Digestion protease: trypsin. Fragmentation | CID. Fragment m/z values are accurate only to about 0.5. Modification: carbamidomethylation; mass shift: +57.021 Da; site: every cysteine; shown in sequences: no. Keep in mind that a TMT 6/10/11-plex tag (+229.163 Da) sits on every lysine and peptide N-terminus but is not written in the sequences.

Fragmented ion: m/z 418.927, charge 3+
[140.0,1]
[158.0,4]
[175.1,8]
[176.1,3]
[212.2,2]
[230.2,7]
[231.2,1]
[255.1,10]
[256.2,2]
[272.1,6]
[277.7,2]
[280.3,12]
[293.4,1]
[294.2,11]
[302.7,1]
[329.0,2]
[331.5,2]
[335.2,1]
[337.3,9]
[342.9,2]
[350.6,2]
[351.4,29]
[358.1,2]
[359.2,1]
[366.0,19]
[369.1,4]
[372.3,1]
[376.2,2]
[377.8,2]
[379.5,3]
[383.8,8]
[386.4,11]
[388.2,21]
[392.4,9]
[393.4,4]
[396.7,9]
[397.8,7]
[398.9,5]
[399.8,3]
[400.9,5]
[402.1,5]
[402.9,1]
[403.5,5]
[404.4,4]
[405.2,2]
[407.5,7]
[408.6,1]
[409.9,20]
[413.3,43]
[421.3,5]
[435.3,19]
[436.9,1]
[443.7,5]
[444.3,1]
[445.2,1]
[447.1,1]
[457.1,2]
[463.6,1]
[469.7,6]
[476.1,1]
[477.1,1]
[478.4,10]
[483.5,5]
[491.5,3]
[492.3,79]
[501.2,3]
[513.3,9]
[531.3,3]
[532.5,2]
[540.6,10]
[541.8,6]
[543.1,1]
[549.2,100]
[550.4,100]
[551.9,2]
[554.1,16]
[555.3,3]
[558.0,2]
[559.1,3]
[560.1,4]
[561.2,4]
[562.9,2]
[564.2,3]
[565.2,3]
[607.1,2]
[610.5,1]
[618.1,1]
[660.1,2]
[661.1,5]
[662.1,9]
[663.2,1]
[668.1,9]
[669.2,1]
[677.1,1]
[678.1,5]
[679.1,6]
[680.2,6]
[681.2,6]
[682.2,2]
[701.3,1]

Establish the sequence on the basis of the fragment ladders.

Since the precursor at m/z 418.927 has charge 3+, its neutral mass is 1253.759 Da.

y series, C-terminal residue first, counted from water plus a proton (19.018):
y1 175.1: +156.1 = R
y2 272.1: +97.0 = P
y4 457.1: +185.0 = possibly A + N, or G + Q (order not shown)
y5 554.1: +97.0 = P
y6 668.1: +114.0 = N
Whole peptide (MH+) minus the last y ion: 586.7 = K(+229.16) with the terminal +229.16

What the steps support is KNP<gap 185.0>PR; they leave the rest open.

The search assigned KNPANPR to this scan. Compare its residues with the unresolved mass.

- AN: calculated 185.080, observed 185.0
Calculated mass 1253.761 Da; observed 1253.759 Da.

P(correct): 98%
Explained peaks: 175.1 [y_1+]; 255.1 [y_2-NH3+]; 272.1 [y_2+]; 294.2 [b_1++]; 351.4 [b_2++]; 413.3 [prec-H2O+++]; 435.3 [b_4++]; 457.1 [y_4+]; 492.3 [b_5++]; 540.6 [b_6++]; 554.1 [y_5+]; 668.1 [y_6+]; 669.2 [y_6+ isotope]